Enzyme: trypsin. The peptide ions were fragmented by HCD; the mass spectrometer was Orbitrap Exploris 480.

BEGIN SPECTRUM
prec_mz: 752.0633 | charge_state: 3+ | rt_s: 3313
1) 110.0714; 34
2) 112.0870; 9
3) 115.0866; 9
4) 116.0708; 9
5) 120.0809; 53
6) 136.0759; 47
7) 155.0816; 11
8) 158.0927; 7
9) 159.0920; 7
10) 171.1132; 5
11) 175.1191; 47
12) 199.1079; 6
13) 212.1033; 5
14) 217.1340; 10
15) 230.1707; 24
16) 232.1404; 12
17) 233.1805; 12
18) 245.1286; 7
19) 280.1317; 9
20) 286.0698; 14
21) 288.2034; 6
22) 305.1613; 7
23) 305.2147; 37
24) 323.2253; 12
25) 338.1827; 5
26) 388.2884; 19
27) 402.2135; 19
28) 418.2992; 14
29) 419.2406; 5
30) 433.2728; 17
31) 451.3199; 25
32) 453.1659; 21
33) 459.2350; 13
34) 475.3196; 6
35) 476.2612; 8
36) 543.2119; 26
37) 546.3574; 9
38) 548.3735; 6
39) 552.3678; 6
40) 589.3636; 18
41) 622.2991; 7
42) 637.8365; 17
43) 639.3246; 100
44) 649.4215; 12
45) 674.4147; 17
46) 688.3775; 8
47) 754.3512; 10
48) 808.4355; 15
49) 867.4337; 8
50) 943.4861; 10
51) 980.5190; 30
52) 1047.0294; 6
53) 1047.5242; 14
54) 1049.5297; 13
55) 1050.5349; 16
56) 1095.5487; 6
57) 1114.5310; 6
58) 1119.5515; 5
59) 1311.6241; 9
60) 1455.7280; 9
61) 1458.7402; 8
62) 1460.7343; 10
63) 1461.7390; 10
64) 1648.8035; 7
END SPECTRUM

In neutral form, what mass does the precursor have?
M = (m/z − 1.00728) × 3 = 2253.168 Da.

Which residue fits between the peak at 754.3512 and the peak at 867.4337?
With a residue mass of 113.0841, leucine or isoleucine (L/I) matches the gap of 113.0825.

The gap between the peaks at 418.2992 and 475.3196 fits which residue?
The distance between the peaks is 57.0204, which fits the residue mass of glycine (G), 57.0215.

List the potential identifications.
1. [+304.2071]-LGNPTRSEDLLDYGPFR: 0.99

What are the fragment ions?
R-NH3 immonium = 112.0870 | F immonium = 120.0809 | Y immonium = 136.0759 | internal GP = 155.0816 | y1-NH3 = 158.0927 | internal PT-CO = 171.1132 | y1 = 175.1191 | internal PT = 199.1079 | internal NP = 212.1033 | internal PF-CO = 217.1340 | internal PF = 245.1286 | y2-NH3 = 305.1613 | tag ion = 305.2147 | y3-NH3 = 402.2135 | b1 = 418.2992 | y3 = 419.2406 | y4-NH3 = 459.2350 | b2 = 475.3196 | y4 = 476.2612 | b3 = 589.3636 | y5-NH3 = 622.2991 | b9^2+ = 637.8365 | y5 = 639.3246 | y6 = 754.3512 | b12^2+ = 808.4355 | y7 = 867.4337 | y8 = 980.5190 | y9 = 1095.5487 | y11 = 1311.6241 | y14-NH3 = 1648.8035

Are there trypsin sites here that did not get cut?
No cut occurred after R6, so the count is 1.